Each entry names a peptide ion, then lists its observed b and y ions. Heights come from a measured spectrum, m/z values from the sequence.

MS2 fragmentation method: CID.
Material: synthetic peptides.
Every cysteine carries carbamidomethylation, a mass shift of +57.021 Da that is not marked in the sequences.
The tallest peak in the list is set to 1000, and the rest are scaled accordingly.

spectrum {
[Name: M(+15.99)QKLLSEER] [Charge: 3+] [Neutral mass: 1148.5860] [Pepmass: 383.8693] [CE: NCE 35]
152.584 = 40 y2^2, 175.119 = 93 y1, 202.602 = 7 b3^2, 217.106 = 60 y3^2, 259.144 = 44 b4^2
260.622 = 265 y4^2, 276.101 = 71 b2, 304.162 = 297 y2, 315.686 = 342 b5^2, 317.164 = 109 y5^2
359.202 = 100 b6^2, 373.706 = 54 y6^2, 404.196 = 54 b3, 423.723 = 73 b7^2, 433.204 = 297 y3
437.753 = 182 y7^2, 488.244 = 24 b8^2, 501.783 = 47 y8^2, 517.280 = 378 b4, 520.236 = 1000 y4
630.364 = 129 b5, 633.320 = 87 y5, 717.396 = 22 b6, 746.404 = 18 y6, 846.439 = 25 b7
}

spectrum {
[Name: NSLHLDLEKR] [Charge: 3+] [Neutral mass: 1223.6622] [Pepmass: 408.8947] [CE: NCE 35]
152.111 = 52 y2^2, 175.119 = 88 y1, 202.082 = 123 b2, 226.616 = 8 b4^2, 273.174 = 646 y4^2
283.158 = 4 b5^2, 303.214 = 219 y2, 315.166 = 107 b3, 330.687 = 61 y5^2, 340.672 = 17 b6^2
387.229 = 229 y6^2, 432.257 = 134 y3, 452.225 = 45 b4, 455.759 = 621 y7^2, 512.301 = 1000 y8^2
525.783 = 11 b9^2, 545.341 = 97 y4, 555.817 = 416 y9^2, 565.309 = 23 b5, 660.367 = 53 y5
680.336 = 151 b6, 773.452 = 49 y6, 793.420 = 6 b7, 910.510 = 3 y7, 922.463 = 10 b8
}

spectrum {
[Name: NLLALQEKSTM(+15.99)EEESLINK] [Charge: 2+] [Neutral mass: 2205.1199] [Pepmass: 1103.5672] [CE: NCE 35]
341.218 = 90 b3, 374.240 = 125 y3, 412.255 = 174 b4, 487.324 = 73 y4, 499.287 = 14 b9^2
525.340 = 150 b5, 549.811 = 17 b10^2, 574.356 = 361 y5, 605.287 = 2 y10^2, 623.329 = 32 b11^2
653.398 = 124 b6, 687.850 = 34 b12^2, 703.398 = 163 y6, 712.851 = 31 y12^2, 752.372 = 106 b13^2
777.372 = 84 y13^2, 782.441 = 376 b7, 816.893 = 72 b14^2, 832.441 = 309 y7, 841.401 = 55 y14^2
860.409 = 208 b15^2, 897.943 = 235 y15^2, 910.536 = 158 b8, 916.951 = 176 b16^2, 933.462 = 318 y16^2
961.484 = 255 y8, 990.004 = 422 y17^2, 997.568 = 303 b9, 1030.514 = 224 b18^2, 1046.546 = 113 y18^2
1108.519 = 24 y9, 1209.567 = 263 y10, 1245.651 = 267 b11, 1296.599 = 1000 y11, 1374.693 = 214 b12
1424.694 = 681 y12, 1503.736 = 161 b13, 1553.736 = 418 y13, 1632.779 = 303 b14, 1681.795 = 236 y14
1719.811 = 150 b15, 1794.879 = 140 y15, 1832.895 = 284 b16, 1865.916 = 151 y16, 1945.979 = 362 b17
1979.000 = 21 y17
}

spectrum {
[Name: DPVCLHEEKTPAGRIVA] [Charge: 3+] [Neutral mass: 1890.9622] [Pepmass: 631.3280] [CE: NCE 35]
189.123 = 3 y2, 213.087 = 20 b2, 258.169 = 16 y5^2, 293.687 = 4 y6^2, 302.207 = 7 y3
312.155 = 60 b3, 342.214 = 294 y7^2, 392.737 = 130 y8^2, 426.189 = 15 b7^2, 456.785 = 40 y9^2
458.309 = 19 y4, 472.186 = 51 b4, 490.711 = 30 b8^2, 515.330 = 126 y5, 521.306 = 164 y10^2
554.758 = 190 b9^2, 585.270 = 117 b5, 585.828 = 117 y11^2, 586.367 = 303 y6, 605.282 = 416 b10^2
653.808 = 26 b11^2, 654.357 = 175 y12^2, 683.420 = 1000 y7, 689.327 = 40 b12^2, 710.899 = 158 y13^2
717.838 = 17 b13^2, 722.329 = 52 b6, 784.468 = 226 y8, 790.914 = 612 y14^2, 795.888 = 113 b14^2
840.448 = 189 y15^2, 851.372 = 109 b7, 852.430 = 530 b15^2, 901.965 = 65 b16^2, 912.562 = 14 y9
980.414 = 85 b8, 1041.605 = 21 y10, 1108.509 = 185 b9, 1170.648 = 4 y11, 1209.557 = 44 b10
1307.707 = 1 y12
}

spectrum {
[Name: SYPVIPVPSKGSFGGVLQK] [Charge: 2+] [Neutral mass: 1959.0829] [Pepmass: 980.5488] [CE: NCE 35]
348.155 = 19 b3, 388.255 = 10 y3, 447.224 = 77 b4, 487.324 = 5 y4, 510.795 = 14 y10^2
544.345 = 46 y5, 554.311 = 15 y11^2, 560.308 = 90 b5, 563.319 = 15 b11^2, 601.367 = 27 y6
602.838 = 88 y12^2, 652.372 = 21 y13^2, 657.361 = 21 b6, 680.369 = 14 b13^2, 700.898 = 190 y14^2
737.390 = 50 b15^2, 748.435 = 61 y7, 756.429 = 32 b7, 757.440 = 119 y15^2, 786.925 = 23 b16^2
835.467 = 34 y8, 853.482 = 24 b8, 855.501 = 587 y17^2, 892.489 = 135 y9, 907.496 = 82 b18^2
940.514 = 181 b9, 1020.584 = 20 y10, 1068.609 = 23 b10, 1107.616 = 39 y11, 1125.630 = 75 b11
1204.668 = 221 y12, 1212.662 = 56 b12, 1303.737 = 31 y13, 1359.731 = 24 b13, 1400.790 = 1000 y14
1416.752 = 7 b14, 1473.774 = 15 b15, 1513.874 = 57 y15, 1572.842 = 33 b16, 1612.942 = 44 y16
1685.926 = 30 b17, 1709.995 = 18 y17, 1813.985 = 13 b18
}

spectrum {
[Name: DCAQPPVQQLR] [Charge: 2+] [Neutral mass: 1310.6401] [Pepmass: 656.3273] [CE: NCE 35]
276.065 = 109 b2, 288.203 = 8 y2, 322.198 = 1 y5^2, 347.102 = 117 b3, 370.724 = 3 y6^2
416.262 = 17 y3, 419.251 = 35 y7^2, 475.161 = 364 b4, 483.280 = 16 y8^2, 518.799 = 17 y9^2
544.320 = 41 y4, 572.213 = 17 b5, 598.814 = 20 y10^2, 643.389 = 4 y5, 740.441 = 19 y6
768.334 = 38 b7, 837.494 = 1000 y7, 896.393 = 12 b8, 965.553 = 46 y8, 1024.452 = 10 b9
1036.590 = 37 y9, 1137.536 = 16 b10, 1196.620 = 1 y10
}

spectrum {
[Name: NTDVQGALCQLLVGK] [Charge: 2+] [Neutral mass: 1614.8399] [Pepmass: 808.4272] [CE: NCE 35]
303.203 = 63 y3, 331.125 = 52 b3, 409.234 = 13 y7^2, 416.287 = 49 y4, 430.193 = 109 b4
501.294 = 96 y9^2, 529.371 = 45 y5, 529.805 = 45 y10^2, 558.252 = 57 b5, 593.834 = 29 y11^2
615.273 = 54 b6, 643.368 = 34 y12^2, 657.429 = 101 y6, 686.310 = 74 b7, 700.882 = 46 y13^2
751.406 = 149 y14^2, 799.394 = 1000 b8, 817.460 = 333 y7, 930.544 = 148 y8, 959.425 = 90 b9
1001.581 = 74 y9, 1058.603 = 288 y10, 1087.484 = 53 b10, 1186.661 = 215 y11, 1200.568 = 46 b11
1285.730 = 33 y12, 1313.652 = 69 b12, 1400.757 = 20 y13, 1412.720 = 231 b13, 1469.742 = 38 b14
1501.804 = 3 y14
}

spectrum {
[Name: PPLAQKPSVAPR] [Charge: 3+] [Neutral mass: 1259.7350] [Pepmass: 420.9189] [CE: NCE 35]
172.108 = 2 y3^2, 175.119 = 19 y1, 195.113 = 42 b2, 221.642 = 4 y4^2, 265.158 = 2 y5^2
272.172 = 47 y2, 308.197 = 68 b3, 313.685 = 900 y6^2, 318.197 = 39 b6^2, 343.209 = 194 y3
366.724 = 183 b7^2, 377.732 = 78 y7^2, 379.234 = 160 b4, 410.240 = 94 b8^2, 442.277 = 260 y4
459.774 = 46 b9^2, 477.280 = 363 y9^2, 495.293 = 31 b10^2, 507.293 = 236 b5, 529.309 = 329 y5
533.822 = 341 y10^2, 582.348 = 1000 y11^2, 626.362 = 649 y6, 635.388 = 546 b6, 732.440 = 9 b7
754.457 = 35 y7, 819.472 = 1 b8, 882.516 = 10 y8, 918.541 = 1 b9, 953.553 = 9 y9
989.578 = 2 b10, 1066.637 = 1 y10
}

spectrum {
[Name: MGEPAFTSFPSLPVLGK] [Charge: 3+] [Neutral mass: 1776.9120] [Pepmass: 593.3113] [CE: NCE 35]
189.069 = 38 b2, 204.134 = 19 y2, 257.173 = 10 y5^2, 317.218 = 36 y3, 318.112 = 220 b3
357.231 = 6 y7^2, 405.758 = 261 y8^2, 415.165 = 8 b4, 416.287 = 18 y4, 479.292 = 126 y9^2
486.202 = 71 b5, 513.340 = 159 y5, 522.808 = 46 y10^2, 573.332 = 222 y11^2, 626.424 = 14 y6
633.270 = 230 b6, 646.866 = 53 y12^2, 682.385 = 39 y13^2, 713.456 = 76 y7, 730.911 = 845 y14^2
734.318 = 111 b7, 795.432 = 84 y15^2, 810.508 = 1000 y8, 821.350 = 344 b8, 957.577 = 49 y9
968.418 = 272 b9, 1044.609 = 21 y10, 1065.471 = 1 b10, 1145.656 = 4 y11, 1152.503 = 2 b11
1265.587 = 2 b12, 1363.762 = 1 y13, 1461.708 = 1 b14
}

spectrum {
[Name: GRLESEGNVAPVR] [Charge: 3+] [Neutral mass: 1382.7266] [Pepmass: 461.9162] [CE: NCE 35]
137.597 = 1 y2^2, 175.119 = 8 y1, 186.124 = 54 y3^2, 214.130 = 13 b2, 221.642 = 48 y4^2
271.176 = 61 y5^2, 272.148 = 3 b5^2, 274.187 = 19 y2, 327.214 = 15 b3, 328.198 = 41 y6^2
336.669 = 12 b6^2, 356.709 = 33 y7^2, 365.180 = 18 b7^2, 371.240 = 587 y3, 422.201 = 185 b8^2
442.277 = 1000 y4, 456.257 = 74 b4, 471.736 = 550 b9^2, 507.254 = 266 b10^2, 529.267 = 2 y10^2
541.346 = 112 y5, 543.289 = 23 b5, 585.809 = 4 y11^2, 605.315 = 6 b12^2, 655.389 = 16 y6
672.331 = 53 b6, 712.410 = 19 y7, 729.353 = 36 b7, 841.453 = 1 y8, 843.396 = 96 b8
942.464 = 23 b9, 1013.501 = 6 b10
}